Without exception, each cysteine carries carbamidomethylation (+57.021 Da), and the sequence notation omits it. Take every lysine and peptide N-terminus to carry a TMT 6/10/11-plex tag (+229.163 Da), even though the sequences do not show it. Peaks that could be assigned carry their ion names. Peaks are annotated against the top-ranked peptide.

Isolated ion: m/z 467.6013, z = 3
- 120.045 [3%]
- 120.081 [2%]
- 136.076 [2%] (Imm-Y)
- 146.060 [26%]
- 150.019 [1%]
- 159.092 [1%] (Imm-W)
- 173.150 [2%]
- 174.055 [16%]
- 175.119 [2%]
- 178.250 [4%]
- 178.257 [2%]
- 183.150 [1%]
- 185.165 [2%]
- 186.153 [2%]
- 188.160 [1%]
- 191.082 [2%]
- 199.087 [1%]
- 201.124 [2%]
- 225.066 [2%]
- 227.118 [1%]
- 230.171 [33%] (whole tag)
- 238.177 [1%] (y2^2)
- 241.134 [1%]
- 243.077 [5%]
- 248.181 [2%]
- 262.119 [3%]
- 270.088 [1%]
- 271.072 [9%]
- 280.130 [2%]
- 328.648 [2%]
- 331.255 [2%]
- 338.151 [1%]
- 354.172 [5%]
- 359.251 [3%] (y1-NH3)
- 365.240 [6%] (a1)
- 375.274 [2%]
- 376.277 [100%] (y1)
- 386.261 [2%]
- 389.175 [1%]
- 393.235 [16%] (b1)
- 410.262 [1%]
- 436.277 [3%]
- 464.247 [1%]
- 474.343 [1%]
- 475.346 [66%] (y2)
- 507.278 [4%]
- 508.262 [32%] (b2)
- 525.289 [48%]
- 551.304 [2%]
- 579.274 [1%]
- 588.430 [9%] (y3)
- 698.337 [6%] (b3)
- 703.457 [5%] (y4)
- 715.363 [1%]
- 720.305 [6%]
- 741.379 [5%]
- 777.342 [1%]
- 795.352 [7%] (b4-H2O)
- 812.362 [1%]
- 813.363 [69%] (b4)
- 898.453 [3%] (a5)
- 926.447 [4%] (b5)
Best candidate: YDW(+3.99)DLVK, probable
Mods: oxidation to kynurenine on W3
Molecular formula: C60[13C]8H103N11[15N]2O18
Explained intensity: 66%
Backbone bonds with an ion: 6 of 6
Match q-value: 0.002
Protein match: Catalase-peroxidase (katG, Q24YU1)
Location: 328-334
Species: Desulfitobacterium hafniense
Measured neutral mass: 1399.782 Da

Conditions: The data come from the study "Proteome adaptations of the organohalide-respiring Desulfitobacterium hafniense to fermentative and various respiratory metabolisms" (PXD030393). Sampled organism(s): Desulfitobacterium hafniense DCB-2. The digesting enzyme was trypsin. Acquired on Orbitrap Fusion Lumos with HCD.